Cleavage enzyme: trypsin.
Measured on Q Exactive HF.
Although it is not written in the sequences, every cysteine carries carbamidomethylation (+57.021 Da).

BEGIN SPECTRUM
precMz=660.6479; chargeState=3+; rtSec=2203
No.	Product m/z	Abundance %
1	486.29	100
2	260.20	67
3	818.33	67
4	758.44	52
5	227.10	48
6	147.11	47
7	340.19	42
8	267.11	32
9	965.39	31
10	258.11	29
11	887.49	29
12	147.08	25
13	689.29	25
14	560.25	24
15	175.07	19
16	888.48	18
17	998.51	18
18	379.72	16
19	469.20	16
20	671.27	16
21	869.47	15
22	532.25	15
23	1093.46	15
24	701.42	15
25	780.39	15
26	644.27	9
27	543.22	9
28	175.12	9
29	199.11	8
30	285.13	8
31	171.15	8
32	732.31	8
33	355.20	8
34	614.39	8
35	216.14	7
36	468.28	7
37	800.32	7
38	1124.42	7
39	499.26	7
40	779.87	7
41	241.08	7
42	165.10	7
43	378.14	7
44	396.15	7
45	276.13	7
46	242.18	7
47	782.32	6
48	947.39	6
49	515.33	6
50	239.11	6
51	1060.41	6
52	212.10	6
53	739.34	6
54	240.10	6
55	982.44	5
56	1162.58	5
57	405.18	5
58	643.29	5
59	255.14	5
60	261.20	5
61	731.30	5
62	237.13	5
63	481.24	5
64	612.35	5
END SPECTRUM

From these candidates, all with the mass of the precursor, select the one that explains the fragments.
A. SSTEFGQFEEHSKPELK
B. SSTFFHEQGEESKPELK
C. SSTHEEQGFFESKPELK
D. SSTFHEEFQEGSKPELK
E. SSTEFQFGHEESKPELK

Option: D; peptide: SSTFHEEFQEGSKPELK. Matching the b and y ions to the spectrum gives 6 for A, 6 for B, 7 for C, 14 for D and 6 for E.

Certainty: almost certain
Ion assignments: 486.29 is y4; 260.20 is y2; 818.33 is b7; 758.44 is y7; 227.10 is int. PE; 147.11 is y1; 340.19 is int. PEL; 267.11 is int. HE; 965.39 is b8; 258.11 is b3-H2O; 887.49 is y8; 147.08 is a2; 689.29 is b6; 560.25 is b5; 175.07 is b2; 998.51 is y9-NH3; 379.72 is y7^2; 671.27 is b6-H2O; 869.47 is y8-H2O; 532.25 is a5; 1093.46 is b9; 701.42 is y6; 543.22 is int. FHEE; 199.11 is int. PE-CO; 285.13 is int. FH; 355.20 is int. KPE; 614.39 is y5; 216.14 is int. SK; 468.28 is y4-H2O; 800.32 is b7-H2O; 499.26 is y9-H2O^2; 378.14 is int. HEE-H2O; 396.15 is int. HEE; 276.13 is int. FQ; 242.18 is y2-H2O; 947.39 is b8-H2O; 239.11 is int. HE-CO; 405.18 is b4-H2O